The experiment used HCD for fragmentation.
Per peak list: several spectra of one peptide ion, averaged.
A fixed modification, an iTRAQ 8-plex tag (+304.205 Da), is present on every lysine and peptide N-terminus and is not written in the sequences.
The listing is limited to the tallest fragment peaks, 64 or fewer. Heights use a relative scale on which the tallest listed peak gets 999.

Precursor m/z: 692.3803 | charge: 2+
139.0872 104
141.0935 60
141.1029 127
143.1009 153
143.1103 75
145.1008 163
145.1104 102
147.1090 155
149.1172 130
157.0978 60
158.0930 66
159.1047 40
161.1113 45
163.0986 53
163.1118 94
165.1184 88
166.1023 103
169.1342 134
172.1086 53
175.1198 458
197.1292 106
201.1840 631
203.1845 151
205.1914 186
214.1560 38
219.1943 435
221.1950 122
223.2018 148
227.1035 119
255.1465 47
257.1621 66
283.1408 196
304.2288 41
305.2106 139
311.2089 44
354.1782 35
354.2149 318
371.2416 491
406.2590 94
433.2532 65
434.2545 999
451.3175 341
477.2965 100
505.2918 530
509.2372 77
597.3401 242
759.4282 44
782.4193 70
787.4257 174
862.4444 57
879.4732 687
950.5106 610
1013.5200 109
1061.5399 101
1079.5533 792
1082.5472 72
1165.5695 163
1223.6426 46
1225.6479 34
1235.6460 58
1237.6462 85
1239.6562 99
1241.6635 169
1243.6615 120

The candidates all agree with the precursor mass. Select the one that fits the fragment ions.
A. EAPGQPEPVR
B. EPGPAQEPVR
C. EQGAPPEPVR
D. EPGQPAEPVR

EAPGQPEPVR (A).

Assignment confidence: high
Explained peaks: 175.1198 y1 | 371.2416 y3 | 597.3401 y5 | 782.4193 y7 | 879.4732 y8 | 950.5106 y9 | 434.2545 b1 | 505.2918 b2 | 787.4257 b5 | 1013.5200 b7 | 158.0930 y1-NH3 | 257.1621 y2-NH3 | 354.2149 y3-NH3 | 862.4444 y8-NH3 | 406.2590 a1 | 477.2965 a2 | 759.4282 a5 | 169.1342 int(PV-CO) | 197.1292 int(PV) | 227.1035 int(PE) | 283.1408 int(PGQ) | 354.1782 int(APGQ) | 509.2372 int(PGQPE) | 305.2106 intact tag